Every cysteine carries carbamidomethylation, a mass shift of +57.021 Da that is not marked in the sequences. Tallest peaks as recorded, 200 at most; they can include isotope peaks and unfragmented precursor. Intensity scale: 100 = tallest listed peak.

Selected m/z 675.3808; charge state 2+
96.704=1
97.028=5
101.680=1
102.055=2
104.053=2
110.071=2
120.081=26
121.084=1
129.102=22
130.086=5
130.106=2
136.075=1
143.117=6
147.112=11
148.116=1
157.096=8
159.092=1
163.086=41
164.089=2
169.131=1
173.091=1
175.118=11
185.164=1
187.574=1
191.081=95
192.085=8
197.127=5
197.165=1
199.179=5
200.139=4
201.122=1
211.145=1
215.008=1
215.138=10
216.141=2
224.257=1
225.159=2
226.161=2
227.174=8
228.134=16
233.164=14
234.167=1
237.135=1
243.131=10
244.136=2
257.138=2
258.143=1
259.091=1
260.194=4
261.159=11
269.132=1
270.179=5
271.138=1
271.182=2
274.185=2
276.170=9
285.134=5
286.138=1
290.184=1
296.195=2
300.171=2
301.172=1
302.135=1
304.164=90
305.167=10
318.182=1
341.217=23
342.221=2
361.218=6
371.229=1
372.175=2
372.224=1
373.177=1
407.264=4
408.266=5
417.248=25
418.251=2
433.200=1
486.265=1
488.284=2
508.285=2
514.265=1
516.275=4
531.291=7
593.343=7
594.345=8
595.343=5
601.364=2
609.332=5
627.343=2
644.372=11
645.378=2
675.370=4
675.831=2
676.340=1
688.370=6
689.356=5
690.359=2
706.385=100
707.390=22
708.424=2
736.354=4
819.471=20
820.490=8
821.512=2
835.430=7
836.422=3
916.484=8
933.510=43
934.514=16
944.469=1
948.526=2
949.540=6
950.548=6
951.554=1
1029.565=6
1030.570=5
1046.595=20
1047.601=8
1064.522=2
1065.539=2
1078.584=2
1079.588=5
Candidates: {"[+43.0058]-FILNLPTFSVR": "99%"}
Mods: carbamylation on the N-terminus
Monoisotopic mass: 1348.7503 Da
Cleavages seen: 10 of 10
Precursor neutral mass: 1348.747 Da
Matched peaks:
- F immonium, 120.081
- F immonium 13C, 121.084
- a1, 163.086
- a1 13C, 164.089
- y1, 175.118
- b1, 191.081
- b1 13C, 192.085
- IL-CO internal, 199.179
- LN-CO internal, 200.139
- LP internal, 211.145
- IL internal, 227.174
- LN internal, 228.134
- y2, 274.185
- a2, 276.170
- b2, 304.164
- b2 13C, 305.167
- ILN internal, 341.217
- ILN internal 13C, 342.221
- y3, 361.218
- b3, 417.248
- b3 13C, 418.251
- y4, 508.285
- b4-NH3, 514.265
- b4, 531.291
- y5, 609.332
- b5-NH3, 627.343
- b5, 644.372
- b5 13C, 645.378
- y6-H2O, 688.370
- y6-NH3, 689.356
- y6-NH3 13C, 690.359
- y6, 706.385
- y6 13C, 707.390
- y7, 819.471
- y8-NH3, 916.484
- y8, 933.510
- y8 13C, 934.514
- y9-NH3, 1029.565
- y9-NH3 13C, 1030.570
- y9, 1046.595
- y9 13C, 1047.601

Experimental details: The sample under study is from Homo sapiens. Recorded for this sample: material: glioblastoma cell line cells. The technique used to fragment the peptides was HCD.